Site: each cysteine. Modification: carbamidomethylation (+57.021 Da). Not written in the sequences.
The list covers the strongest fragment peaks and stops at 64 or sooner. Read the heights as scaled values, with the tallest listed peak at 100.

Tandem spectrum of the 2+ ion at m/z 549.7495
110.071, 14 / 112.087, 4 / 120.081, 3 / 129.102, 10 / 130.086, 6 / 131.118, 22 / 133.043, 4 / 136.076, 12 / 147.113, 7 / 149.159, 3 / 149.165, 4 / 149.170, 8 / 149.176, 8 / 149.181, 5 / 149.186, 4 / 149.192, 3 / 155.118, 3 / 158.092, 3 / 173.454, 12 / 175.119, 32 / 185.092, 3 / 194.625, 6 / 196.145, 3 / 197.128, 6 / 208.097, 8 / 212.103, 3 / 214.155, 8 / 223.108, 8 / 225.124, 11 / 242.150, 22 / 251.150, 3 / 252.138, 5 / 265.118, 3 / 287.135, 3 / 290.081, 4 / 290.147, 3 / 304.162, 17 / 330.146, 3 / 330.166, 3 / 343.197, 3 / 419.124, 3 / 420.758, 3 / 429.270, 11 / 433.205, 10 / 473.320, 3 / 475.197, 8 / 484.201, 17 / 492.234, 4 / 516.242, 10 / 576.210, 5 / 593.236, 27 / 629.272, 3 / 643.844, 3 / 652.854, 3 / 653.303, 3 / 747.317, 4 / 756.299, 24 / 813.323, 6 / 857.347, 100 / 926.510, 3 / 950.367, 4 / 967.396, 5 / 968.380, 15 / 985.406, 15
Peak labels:
| m/z | ion |
|---|---|
| 175.119 | y1 |
| 304.162 | y2 |
| 433.205 | y3 |
| 593.236 | y4 |
| 756.299 | y5 |
| 857.347 | y6 |
| 985.406 | y7 |
| 242.150 | b2 |
| 343.197 | b3 |
| 158.092 | y1-NH3 |
| 287.135 | y2-NH3 |
| 576.210 | y4-NH3 |
| 967.396 | y7-H2O |
| 968.380 | y7-NH3 |
| 484.201 | y7-H2O^2 |
| 225.124 | b2-NH3 |
| 214.155 | a2 |
| 265.118 | int. TY |
| 290.081 | int. CE |
| 419.124 | int. CEE |
| 112.087 | imm. R-NH3 |
| 133.043 | imm. C(cam) |
| 136.076 | imm. Y |
Top candidate: IQTYCEER
Certainty: 99%
Molecular formula: C45H71N13O17S
Calculated monoisotopic mass: 1097.4812 Da
Error: +3.0 ppm
Bond coverage: 7 of 7
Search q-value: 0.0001
Protein match: AlgX/AlgJ SGNH hydrolase-like domain-containing protein (HMPREF0397_1937, D5RFF2)
Position in protein: 122-129
Organism: Fusobacterium nucleatum

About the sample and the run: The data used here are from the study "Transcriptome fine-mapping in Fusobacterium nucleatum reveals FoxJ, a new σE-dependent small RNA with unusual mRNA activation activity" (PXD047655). Source organism: Fusobacterium nucleatum subsp. nucleatum ATCC 23726. Experimental condition: strain: ATCC 23726; material: cells; genome: NZ_CP028109.1. Proteolytic enzyme: trypsin. The mass spectrometer used was Orbitrap Fusion, with HCD as the fragmentation method.